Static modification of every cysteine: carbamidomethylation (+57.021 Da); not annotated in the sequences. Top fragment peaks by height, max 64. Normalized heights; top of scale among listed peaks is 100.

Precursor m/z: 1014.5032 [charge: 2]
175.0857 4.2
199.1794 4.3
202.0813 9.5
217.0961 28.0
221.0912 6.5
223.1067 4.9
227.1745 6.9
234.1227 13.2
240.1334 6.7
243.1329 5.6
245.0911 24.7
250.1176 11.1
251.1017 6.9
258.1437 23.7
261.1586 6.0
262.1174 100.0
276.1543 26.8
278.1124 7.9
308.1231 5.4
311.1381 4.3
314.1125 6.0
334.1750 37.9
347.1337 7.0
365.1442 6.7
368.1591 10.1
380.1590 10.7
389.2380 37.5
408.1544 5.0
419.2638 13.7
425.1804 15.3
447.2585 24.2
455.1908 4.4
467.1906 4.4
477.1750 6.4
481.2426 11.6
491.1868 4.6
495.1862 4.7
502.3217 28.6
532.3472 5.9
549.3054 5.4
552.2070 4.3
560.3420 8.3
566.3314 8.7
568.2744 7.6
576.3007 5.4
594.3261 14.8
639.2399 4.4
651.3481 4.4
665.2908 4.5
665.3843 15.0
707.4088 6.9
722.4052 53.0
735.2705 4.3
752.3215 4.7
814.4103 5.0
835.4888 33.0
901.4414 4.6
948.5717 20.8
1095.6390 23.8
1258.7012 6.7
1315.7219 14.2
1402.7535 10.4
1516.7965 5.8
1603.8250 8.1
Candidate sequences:
1) FNYSNSGYFLLGYIIEK: 99%
Mods: none
Formula: C98H138N20O27
Calculated monoisotopic mass: 2027.0040 Da
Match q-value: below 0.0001
Protein match: Beta-lactamase peptidase family S12 (Fjoh_0500, A5FMN5)
Precursor neutral mass: 2026.992 Da
Fragment ions:
199.1794: int. LL-CO
202.0813: int. SN
221.0912: int. GY
223.1067: int. YS-CO
227.1745: int. LL
234.1227: a2
243.1329: int. IE
245.0911: b2-NH3
250.1176: int. NY-CO
251.1017: int. YS
258.1437: y2-H2O
261.1586: int. FL
262.1174: b2
276.1543: y2
278.1124: int. NY
308.1231: int. SGY
311.1381: int. YF
334.1750: int. LGY
347.1337: int. NYS-H2O
365.1442: int. NYS
368.1591: int. GYF
389.2380: y3
408.1544: b3-NH3
425.1804: b3
447.2585: int. LLGY
455.1908: int. SGYF
481.2426: int. GYFL
495.1862: b4-NH3
502.3217: y4
665.3843: y5
722.4052: y6
835.4888: y7
948.5717: y8
1095.6390: y9
1258.7012: y10
1315.7219: y11
1402.7535: y12
1516.7965: y13
1603.8250: y14

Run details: The sample was taken from Flavobacterium johnsoniae UW101. The proteins were cleaved with trypsin. Instrument used: Orbitrap Fusion Lumos.